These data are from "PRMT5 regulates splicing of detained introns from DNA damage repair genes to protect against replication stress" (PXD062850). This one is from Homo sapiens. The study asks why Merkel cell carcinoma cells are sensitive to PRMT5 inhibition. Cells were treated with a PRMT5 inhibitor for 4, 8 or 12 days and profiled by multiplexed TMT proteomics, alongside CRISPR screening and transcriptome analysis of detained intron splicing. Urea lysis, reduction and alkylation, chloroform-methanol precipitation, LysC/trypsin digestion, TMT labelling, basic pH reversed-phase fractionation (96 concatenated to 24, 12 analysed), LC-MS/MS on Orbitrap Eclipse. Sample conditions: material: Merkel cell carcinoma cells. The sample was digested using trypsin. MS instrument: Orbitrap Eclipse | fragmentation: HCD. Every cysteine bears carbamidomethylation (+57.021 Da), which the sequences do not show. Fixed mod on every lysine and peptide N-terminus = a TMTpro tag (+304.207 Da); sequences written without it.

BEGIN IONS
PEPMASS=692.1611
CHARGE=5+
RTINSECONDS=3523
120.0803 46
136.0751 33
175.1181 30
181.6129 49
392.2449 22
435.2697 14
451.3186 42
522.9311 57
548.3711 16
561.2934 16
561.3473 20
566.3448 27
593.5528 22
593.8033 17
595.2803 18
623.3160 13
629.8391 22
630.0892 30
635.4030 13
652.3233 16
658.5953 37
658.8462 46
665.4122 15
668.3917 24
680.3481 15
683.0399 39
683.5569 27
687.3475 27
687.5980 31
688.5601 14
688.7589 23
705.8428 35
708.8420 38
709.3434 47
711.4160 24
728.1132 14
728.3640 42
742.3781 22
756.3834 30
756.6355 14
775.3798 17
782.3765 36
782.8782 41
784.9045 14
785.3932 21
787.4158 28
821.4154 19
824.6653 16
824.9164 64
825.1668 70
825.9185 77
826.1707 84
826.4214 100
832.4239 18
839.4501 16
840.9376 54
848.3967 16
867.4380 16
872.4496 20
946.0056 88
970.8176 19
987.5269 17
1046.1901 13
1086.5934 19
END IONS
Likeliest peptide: SFGTEDRPTDRPIPPRDEVFEYIIFR (99%)
Formula: C151[13C]7H239N39[15N]2O46
Matched intensity: 37%
Bond coverage: 13 of 25
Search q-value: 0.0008
Order taken from the database: F2-E5, P8-D10, P14-E18, F20-E21, Y22-I23, I24-F25
Interpreted peaks: 120.0803 = imm(F); 136.0751 = imm(Y); 175.1181 = y1; 392.2449 = b1; 435.2697 = y3; 522.9311 = b11+++; 561.3473 = internal PIPPR; 595.2803 = internal PPRDE; 683.0399 = y16+++; 688.5601 = parent-H2O^5; 688.7589 = parent-NH3^5; 705.8428 = b10++; 711.4160 = y5; 775.3798 = b11-NH3++; 787.4158 = y19+++; 826.4214 = b5; 832.4239 = b12++; 839.4501 = y20+++; 840.9376 = y13++; 946.0056 = y15++; 987.5269 = y7; 1086.5934 = y8